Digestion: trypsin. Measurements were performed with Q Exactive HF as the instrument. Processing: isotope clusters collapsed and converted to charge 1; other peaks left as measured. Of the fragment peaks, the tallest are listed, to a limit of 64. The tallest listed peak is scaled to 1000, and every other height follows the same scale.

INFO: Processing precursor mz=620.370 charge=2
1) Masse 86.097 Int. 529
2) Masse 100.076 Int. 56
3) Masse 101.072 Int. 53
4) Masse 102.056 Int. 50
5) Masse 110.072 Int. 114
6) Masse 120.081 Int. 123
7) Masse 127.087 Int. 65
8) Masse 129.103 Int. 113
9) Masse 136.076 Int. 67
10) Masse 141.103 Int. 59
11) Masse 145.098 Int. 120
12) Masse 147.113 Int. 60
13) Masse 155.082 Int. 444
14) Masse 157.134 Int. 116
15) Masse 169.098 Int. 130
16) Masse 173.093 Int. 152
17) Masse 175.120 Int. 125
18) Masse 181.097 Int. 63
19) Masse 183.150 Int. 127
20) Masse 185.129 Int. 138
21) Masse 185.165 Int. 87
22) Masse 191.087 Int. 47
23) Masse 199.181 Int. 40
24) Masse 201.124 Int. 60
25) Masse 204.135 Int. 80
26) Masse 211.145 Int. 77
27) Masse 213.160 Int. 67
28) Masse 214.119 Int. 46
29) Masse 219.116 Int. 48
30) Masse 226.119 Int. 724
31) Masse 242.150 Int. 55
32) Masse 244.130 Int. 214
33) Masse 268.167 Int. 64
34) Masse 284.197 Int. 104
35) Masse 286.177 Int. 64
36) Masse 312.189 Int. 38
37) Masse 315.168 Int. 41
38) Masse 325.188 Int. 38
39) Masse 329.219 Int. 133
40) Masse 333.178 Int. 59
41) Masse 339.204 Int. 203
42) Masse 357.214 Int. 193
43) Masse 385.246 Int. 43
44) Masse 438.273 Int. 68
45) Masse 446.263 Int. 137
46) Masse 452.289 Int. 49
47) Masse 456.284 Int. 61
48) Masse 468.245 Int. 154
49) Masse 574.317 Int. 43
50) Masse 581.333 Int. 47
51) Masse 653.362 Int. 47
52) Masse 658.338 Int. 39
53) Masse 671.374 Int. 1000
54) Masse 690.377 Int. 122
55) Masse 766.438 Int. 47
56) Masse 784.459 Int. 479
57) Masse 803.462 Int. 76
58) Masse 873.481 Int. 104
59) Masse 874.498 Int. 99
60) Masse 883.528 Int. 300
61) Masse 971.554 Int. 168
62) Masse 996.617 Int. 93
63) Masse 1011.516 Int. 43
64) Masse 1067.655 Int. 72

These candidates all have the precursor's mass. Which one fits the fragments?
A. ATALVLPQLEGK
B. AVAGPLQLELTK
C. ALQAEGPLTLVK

Candidate A, ATALVLPQLEGK. Matched fragment ions of the b and y series: 14 for A, 2 for B and 2 for C.

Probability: 0.99
Ions assigned:
86.097,Imm-L/I
101.072,Imm-Q
102.056,Imm-E
129.103,y1-18
145.098,a2
147.113,y1
155.082,b2-18
157.134,AL-28 internal
173.093,b2
183.150,LP-28 internal
185.129,AL internal
185.165,LV-28 internal
204.135,y2
211.145,LP internal
213.160,LV internal
226.119,b3-18
242.150,QL internal
244.130,b3
268.167,TAL-18 internal
284.197,ALV internal
286.177,TAL internal
315.168,y3-18
329.219,a4
333.178,y3
339.204,b4-18
357.214,b4
385.246,TALV internal
438.273,b5-18
446.263,y4
452.289,LPQL internal
456.284,b5
468.245,PQLE internal
574.317,y5
653.362,y6-18
671.374,y6
784.459,y7
883.528,y8
996.617,y9
1067.655,y10